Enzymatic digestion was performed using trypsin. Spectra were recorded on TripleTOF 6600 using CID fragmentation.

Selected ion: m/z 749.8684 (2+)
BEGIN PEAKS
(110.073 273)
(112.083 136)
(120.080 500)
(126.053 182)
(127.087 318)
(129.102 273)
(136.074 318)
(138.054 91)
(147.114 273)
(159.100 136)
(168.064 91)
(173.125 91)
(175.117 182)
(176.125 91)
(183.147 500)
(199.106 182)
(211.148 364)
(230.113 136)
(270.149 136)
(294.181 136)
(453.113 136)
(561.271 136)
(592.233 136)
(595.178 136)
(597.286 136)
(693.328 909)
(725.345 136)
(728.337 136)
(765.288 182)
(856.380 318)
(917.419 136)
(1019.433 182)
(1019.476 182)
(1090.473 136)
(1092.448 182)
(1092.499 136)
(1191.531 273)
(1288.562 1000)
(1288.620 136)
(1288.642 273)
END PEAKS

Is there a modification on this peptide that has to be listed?
No, nothing to report.

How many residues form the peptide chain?
It has 14 residues.

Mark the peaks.
147.11 y1; 294.18 y2; 597.29 y5; 728.34 y6; 856.38 y8; 1019.43 y9; 1090.47 y10; 1191.53 y11; 693.33 y13²⁺; 211.15 b2; 129.10 y1-H2O; 183.15 a2; 199.11 PT internal; 120.08 imm. F; 136.07 imm. Y

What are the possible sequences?
LPPTAYGAMSSEFK (prob. 99%)

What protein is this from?
Peptidase A1 domain-containing protein (A0A803NGA3), residues 378 to 391; the same sequence is also encoded elsewhere (other genes: 3).